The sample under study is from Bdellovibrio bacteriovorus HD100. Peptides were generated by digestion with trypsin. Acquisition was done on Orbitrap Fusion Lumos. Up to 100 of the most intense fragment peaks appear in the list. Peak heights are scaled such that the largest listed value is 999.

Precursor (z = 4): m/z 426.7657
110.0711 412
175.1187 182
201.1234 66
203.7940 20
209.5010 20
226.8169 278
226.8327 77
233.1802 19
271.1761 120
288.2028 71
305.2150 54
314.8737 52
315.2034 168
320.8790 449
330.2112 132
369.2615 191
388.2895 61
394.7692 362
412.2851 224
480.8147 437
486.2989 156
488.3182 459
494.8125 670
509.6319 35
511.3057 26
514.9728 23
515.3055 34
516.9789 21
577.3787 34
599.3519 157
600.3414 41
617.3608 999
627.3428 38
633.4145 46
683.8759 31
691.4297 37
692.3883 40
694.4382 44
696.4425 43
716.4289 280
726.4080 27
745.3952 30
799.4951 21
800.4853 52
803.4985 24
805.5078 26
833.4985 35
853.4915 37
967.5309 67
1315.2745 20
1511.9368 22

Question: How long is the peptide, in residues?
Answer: Length: 9 residues.

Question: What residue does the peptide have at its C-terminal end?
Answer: R (arginine).

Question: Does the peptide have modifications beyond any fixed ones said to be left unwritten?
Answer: Yes - a TMTpro tag on the N-terminus and a TMTpro tag on K1.

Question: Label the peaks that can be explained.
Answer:
110.0711  immonium H
175.1187  y1
201.1234  SL internal
271.1761  y2-NH3
288.2028  y2
305.2150  tag ion
330.2112  b3 3+
369.2615  b1 2+
486.2989  b3-NH3 2+
488.3182  y4
494.8125  b3 2+
599.3519  y5-H2O
617.3608  y5
716.4289  y6
853.4915  y7
967.5309  y8

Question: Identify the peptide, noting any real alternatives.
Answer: [+304.2071]-K[+304.2071]NHVESLLR
Reliability: firm, 99%

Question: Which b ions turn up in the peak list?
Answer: b1 and b3.

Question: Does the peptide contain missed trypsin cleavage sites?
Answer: Cleavage was missed after K1, for a total of 1.